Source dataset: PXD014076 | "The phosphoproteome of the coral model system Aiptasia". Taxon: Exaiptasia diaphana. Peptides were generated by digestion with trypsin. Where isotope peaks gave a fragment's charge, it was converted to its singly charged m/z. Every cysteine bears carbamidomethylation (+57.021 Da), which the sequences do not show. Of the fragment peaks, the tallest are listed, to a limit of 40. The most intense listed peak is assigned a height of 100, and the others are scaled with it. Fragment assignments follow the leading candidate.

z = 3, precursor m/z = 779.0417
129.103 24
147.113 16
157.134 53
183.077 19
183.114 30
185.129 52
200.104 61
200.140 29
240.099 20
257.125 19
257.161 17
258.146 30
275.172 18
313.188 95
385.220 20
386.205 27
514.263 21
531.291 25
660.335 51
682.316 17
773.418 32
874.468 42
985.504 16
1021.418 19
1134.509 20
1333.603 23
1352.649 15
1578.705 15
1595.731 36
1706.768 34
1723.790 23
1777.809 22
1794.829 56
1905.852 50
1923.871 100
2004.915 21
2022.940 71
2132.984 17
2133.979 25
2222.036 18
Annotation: 147.113 -> y1, 275.172 -> y2, 531.291 -> y4, 660.335 -> y5, 773.418 -> y6, 874.468 -> y7, 1352.649 -> y11, 1595.731 -> y13, 1723.790 -> y14, 1794.829 -> y15, 1923.871 -> y16, 2022.940 -> y17, 2222.036 -> y19, 185.129 -> b2, 313.188 -> b3, 1134.509 -> b10, 1333.603 -> b12, 129.103 -> y1-H2O, 257.161 -> y2-H2O, 258.146 -> y2-NH3, 385.220 -> y3-H2O, 386.205 -> y3-NH3, 514.263 -> y4-NH3, 985.504 -> y8-NH3, 1578.705 -> y13-NH3, 1706.768 -> y14-NH3, 1777.809 -> y15-NH3, 1905.852 -> y16-H2O, 2004.915 -> y17-H2O, 2132.984 -> y18-H2O, 2133.979 -> y18-NH3, 157.134 -> a2, 200.104 -> internal AQ, 257.125 -> internal QQ
Rank 1: IAQVEAQNEEAQQTIEQQQK with a sodium ion in place of a proton (+21.982 Da) (unlocalised) [90%]
Source protein: Uncharacterized protein (A0A913WWE5)
Location: 2174-2193
Protein's organism: Exaiptasia diaphana
Neutral mass: 2334.103 Da